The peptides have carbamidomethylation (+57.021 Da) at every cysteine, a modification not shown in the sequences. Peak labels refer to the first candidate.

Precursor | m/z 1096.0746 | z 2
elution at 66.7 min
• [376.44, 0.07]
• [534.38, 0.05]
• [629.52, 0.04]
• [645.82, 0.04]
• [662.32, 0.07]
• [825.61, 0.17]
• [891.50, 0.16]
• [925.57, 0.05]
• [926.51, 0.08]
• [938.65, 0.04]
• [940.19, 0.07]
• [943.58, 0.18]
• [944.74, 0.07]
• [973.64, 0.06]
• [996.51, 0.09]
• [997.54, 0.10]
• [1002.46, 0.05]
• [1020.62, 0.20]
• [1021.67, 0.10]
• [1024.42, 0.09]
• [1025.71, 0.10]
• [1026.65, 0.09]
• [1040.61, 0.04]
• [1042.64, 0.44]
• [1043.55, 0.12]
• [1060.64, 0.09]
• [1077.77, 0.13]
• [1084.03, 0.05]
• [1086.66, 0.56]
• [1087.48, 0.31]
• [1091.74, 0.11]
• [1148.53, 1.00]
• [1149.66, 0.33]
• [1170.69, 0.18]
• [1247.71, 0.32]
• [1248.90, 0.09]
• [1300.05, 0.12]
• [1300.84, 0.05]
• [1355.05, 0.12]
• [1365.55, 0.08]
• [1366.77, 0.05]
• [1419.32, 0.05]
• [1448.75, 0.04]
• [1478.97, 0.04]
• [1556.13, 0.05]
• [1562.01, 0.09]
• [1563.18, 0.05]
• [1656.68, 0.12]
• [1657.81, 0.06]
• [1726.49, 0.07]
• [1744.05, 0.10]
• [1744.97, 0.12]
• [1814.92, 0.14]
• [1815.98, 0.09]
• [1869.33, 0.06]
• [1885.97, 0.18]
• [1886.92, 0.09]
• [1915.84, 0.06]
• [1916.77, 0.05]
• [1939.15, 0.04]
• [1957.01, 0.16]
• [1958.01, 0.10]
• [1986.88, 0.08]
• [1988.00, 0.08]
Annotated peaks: 1148.53 (y12); 1086.66 (parent-H2O++); 1042.64 (b10); 1149.66 (y12 isotope); 1247.71 (y13); 1020.62 (y10); 1170.69 (b12); 943.58 (b9); 1885.97 (b19); 1957.01 (b20); 891.50 (y9); 1814.92 (b18); 1744.97 (b17 isotope); 1043.55 (b10 isotope); 1021.67 (y10 isotope); 1744.05 (b17); 1025.71 (b10-NH3); 1958.01 (b20 isotope); 996.51 (y20++); 1248.90 (y13 isotope); 1886.92 (b19 isotope); 1815.98 (b18 isotope); 926.51 (b9-NH3); 944.74 (b9 isotope); 940.19 (y19++); 1002.46 (y10-H2O); 925.57 (b9-H2O); 629.52 (b6); 1939.15 (b20-H2O)
Interpretation: VVLGFLNSLVGAESDELAAASK at M+1 - 0.70 or VVLGFLN[Deamidated]SLVGAESDELAAASK - 0.10
Either deamidation, or the instrument picked a heavier isotope.
Neutral mass: 2190.135 Da (M+1 peak)

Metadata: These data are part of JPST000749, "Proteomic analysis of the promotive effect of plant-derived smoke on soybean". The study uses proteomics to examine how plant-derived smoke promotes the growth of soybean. Sample conditions: organism: Glycine max (soybean). Protease: trypsin. MS/MS acquired on LTQ Orbitrap. Low-resolution MS/MS; allow 0.5 m/z on fragment masses.